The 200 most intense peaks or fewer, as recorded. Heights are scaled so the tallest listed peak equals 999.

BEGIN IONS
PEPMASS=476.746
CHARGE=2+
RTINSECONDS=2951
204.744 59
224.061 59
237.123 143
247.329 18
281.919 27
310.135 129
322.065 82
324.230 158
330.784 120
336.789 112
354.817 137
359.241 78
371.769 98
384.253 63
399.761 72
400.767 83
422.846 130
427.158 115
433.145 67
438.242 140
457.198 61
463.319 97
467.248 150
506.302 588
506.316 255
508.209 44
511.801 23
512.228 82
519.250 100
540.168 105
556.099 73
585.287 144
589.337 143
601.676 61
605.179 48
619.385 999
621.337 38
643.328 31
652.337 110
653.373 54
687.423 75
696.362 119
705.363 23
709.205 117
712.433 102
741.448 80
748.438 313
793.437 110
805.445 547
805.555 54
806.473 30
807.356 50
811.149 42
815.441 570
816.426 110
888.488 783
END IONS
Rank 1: M[Oxidation]GELFALR (0.99)
Elemental formula: C42H69N11O12S
Calculated mass: 951.4848 Da
Bond coverage: 5 of 7
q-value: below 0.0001
Source protein: Required for meiotic nuclear division 1 homolog (RMND1, F1MS81)
Protein's organism: Bos taurus
Neutral mass: 951.477 Da
Order not fixed by the main ion series: A6-R8
Matched peaks:
* 359.241 = y3
* 506.302 = y4
* 619.385 = y5
* 748.438 = y6
* 805.445 = y7

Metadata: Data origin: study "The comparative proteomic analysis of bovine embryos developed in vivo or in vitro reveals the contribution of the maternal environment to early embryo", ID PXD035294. Taxon: Bos taurus. Sample details: material: pool of 4 embryos; time: 4-6 cell stage. The digesting enzyme was trypsin. Which instrument? timsTOF.